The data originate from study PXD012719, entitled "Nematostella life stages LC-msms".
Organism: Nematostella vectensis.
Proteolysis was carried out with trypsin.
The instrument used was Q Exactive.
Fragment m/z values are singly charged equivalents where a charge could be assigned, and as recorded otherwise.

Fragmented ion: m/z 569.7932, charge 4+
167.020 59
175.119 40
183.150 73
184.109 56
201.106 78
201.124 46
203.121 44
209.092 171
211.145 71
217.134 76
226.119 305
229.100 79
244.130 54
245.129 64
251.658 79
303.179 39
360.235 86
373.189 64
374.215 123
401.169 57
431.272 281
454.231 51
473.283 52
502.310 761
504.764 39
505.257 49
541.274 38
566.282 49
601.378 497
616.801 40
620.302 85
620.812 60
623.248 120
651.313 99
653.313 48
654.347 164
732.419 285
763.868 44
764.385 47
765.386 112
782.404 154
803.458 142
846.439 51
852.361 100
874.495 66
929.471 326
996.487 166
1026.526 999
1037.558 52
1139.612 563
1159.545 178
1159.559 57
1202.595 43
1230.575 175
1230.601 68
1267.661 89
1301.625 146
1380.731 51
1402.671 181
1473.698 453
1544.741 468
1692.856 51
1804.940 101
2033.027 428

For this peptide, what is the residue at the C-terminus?
Lysine, i.e. K.

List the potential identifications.
DKPMLSSHLTEYAAMVAAGRK, 99%

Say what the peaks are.
y5 502.310
y6 601.378
b14 1544.741
b13 1473.698
y19 2033.027
b2-H2O 226.119
y7 732.419
y4 431.272
b12 1402.671
y8 803.458
y17 1804.940
y12 1267.661
y3 360.235
b11(2+) 620.302
PM internal 229.100
y5(2+) 251.658
PM-CO internal 201.106
y9 874.495
AAMV internal 373.189
b2 244.130
y10 1037.558
y16(2+) 846.439
y13 1380.731
b9(2+) 505.257
LS internal 201.124
b14-H2O(2+) 763.868

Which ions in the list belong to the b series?
b2, b9, b11, b12, b13 and b14.